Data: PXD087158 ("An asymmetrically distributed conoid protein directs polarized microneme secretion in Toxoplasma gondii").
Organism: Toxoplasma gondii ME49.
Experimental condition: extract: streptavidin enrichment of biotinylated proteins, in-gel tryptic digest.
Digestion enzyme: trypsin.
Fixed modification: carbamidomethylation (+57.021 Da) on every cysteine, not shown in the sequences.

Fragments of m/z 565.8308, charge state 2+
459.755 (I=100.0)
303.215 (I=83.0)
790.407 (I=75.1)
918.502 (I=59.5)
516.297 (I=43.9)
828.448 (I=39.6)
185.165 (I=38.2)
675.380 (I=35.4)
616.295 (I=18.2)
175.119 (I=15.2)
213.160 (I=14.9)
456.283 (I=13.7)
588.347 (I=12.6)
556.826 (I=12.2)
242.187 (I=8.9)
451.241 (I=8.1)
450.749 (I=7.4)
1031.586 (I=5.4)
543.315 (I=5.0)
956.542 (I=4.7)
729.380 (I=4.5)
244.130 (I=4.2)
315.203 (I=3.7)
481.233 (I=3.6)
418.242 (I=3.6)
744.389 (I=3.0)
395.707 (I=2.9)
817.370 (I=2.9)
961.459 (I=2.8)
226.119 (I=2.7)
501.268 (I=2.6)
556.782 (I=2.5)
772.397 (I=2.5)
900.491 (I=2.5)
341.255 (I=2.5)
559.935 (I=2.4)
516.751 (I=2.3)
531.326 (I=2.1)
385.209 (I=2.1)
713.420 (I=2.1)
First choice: VLKDSGIDKR (confidence 99%)
Mods: none
Elemental formula: C48H87N15O16
Precursor error: +1.3 ppm
Bonds covered: 9 of 9
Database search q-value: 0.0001
Source protein: Heat shock protein HSP70 (HSP70, A0A125YXI9)
Observed mass: 1129.647 Da
Fragment matches:
459.755 → y(8)(2+)
303.215 → y(2)
790.407 → y(7)
918.502 → y(8)
516.297 → y(9)(2+)
828.448 → b(8)
185.165 → a(2)
675.380 → y(6)
175.119 → y(1)
213.160 → b(2)
456.283 → b(4)
588.347 → y(5)
556.826 → precursor-H2O(2+)
242.187 → internal LK
451.241 → y(8)-NH3(2+)
450.749 → y(8)-H2O(2+)
1031.586 → y(9)
543.315 → b(5)
956.542 → b(9)
244.130 → internal KD
418.242 → y(3)
395.707 → y(7)(2+)
772.397 → y(7)-H2O
900.491 → y(8)-H2O
341.255 → b(3)
531.326 → y(4)
713.420 → b(7)